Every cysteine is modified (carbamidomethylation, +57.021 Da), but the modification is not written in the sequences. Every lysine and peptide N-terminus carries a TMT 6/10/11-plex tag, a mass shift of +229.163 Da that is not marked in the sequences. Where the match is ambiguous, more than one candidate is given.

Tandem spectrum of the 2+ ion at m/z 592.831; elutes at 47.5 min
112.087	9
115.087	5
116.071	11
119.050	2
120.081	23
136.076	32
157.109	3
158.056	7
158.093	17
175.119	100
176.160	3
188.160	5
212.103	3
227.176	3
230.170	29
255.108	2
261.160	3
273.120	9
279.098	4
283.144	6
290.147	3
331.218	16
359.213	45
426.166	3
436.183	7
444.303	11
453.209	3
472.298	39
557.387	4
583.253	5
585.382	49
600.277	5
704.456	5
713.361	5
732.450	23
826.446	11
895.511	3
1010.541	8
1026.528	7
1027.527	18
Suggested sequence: EILFYDR - 99%
Mods: only the fixed ones
Cleavages seen: 6 of 6
Taxon: Mus musculus
Precursor neutral mass: 1183.647 Da
Order taken from the database: none
Marked peaks:
m/z 175.119: y1
m/z 290.147: y2
m/z 453.209: y3
m/z 600.277: y4
m/z 713.361: y5
m/z 826.446: y6
m/z 359.213: b1
m/z 472.298: b2
m/z 585.382: b3
m/z 732.450: b4
m/z 895.511: b5
m/z 1010.541: b6
m/z 157.109: y1-H2O
m/z 158.093: y1-NH3
m/z 273.120: y2-NH3
m/z 436.183: y3-NH3
m/z 583.253: y4-NH3
m/z 331.218: a1
m/z 444.303: a2
m/z 557.387: a3
m/z 704.456: a4
m/z 227.176: int IL
m/z 261.160: int LF
m/z 279.098: int YD
m/z 426.166: int FYD
m/z 112.087: immonium R-NH3
m/z 120.081: immonium F
m/z 136.076: immonium Y
m/z 230.170: intact tag

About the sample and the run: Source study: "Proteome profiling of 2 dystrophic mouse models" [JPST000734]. The sample was prepared from Mus musculus. Conditions of this sample: strain: C57BL/6 background; material: tibialis anterior muscle; health: mixed: healthy and Duchenne muscular dystrophy models; time: 16 weeks of age; multiplexed genotypes: wild type, mdx, mdx52 (3 mice each); fraction: IEF fraction 34. Digest: trypsin. MS/MS on Q Exactive, fragmentation by HCD.